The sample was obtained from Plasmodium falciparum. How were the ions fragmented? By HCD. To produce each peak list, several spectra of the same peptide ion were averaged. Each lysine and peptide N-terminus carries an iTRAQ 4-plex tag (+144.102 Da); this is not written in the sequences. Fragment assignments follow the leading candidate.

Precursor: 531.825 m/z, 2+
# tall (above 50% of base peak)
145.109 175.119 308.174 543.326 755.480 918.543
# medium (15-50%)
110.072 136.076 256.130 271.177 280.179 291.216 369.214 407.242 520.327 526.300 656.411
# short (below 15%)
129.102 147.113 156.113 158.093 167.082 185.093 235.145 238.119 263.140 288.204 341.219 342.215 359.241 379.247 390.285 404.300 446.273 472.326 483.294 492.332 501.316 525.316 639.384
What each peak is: 136.076 (Imm-Y), 145.109 (tag ion), 158.093 (y1-NH3), 167.082 (internal PS-H2O), 175.119 (y1), 185.093 (internal PS), 238.119 (internal PSA-H2O), 256.130 (internal PSA), 271.177 (y2-NH3), 280.179 (a1), 288.204 (y2), 308.174 (b1), 342.215 (y3-NH3), 359.241 (y3), 369.214 (internal LPSA), 379.247 (a2), 407.242 (b2), 446.273 (y4), 492.332 (a3), 520.327 (b3), 525.316 (y5-H2O), 526.300 (y5-NH3), 543.326 (y5), 639.384 (y6-NH3), 656.411 (y6), 755.480 (y7)
Putative peptide: YVLPSALR
Chance of being right: 0.99
Mods: only the fixed ones | Formula: C47[13C]3H83N12[15N]O12 | Calculated mass: 1061.6355 Da | Cleavages seen: 7 of 7 | Order not fixed by the main ion series: none